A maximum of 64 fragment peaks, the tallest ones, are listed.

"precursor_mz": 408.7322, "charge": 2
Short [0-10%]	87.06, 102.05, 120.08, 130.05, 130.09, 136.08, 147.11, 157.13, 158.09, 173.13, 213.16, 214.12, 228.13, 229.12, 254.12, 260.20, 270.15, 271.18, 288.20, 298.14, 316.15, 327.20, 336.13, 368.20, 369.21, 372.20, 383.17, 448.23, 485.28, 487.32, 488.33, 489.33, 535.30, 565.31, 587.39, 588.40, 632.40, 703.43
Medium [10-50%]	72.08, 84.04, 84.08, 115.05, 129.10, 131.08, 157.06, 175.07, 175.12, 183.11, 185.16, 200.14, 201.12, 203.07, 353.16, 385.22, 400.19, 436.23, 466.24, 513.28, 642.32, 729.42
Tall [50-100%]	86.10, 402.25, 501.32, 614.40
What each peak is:
175.12 y1
288.20 y2
402.25 y3
501.32 y4
614.40 y5
729.42 y6
203.07 b2
316.15 b3
158.09 y1-NH3
271.18 y2-NH3
385.22 y3-NH3
298.14 b3-H2O
175.07 a2
185.16 internal LV-CO
200.14 internal NI-CO
201.12 internal DL-CO
213.16 internal LV
214.12 internal VN
228.13 internal NI
229.12 internal DL
327.20 internal LVN
72.08 imm(V)
86.10 imm(L/I)
87.06 imm(N)
Plausible peptides:
1) SDLVNIR 0.99
PTMs: none | Theoretical neutral mass: 815.4501 Da | Error: -0.3 ppm | Share of listed intensity explained: 60% | Bonds covered: 6 of 6 | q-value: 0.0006 | Measured neutral mass: 815.450 Da | Order taken from the database: none

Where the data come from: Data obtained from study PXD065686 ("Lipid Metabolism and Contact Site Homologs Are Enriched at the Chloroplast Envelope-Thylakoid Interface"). The sample comes from Lathyrus oleraceus. The enzyme used for digestion was trypsin. Spectra from Orbitrap Eclipse.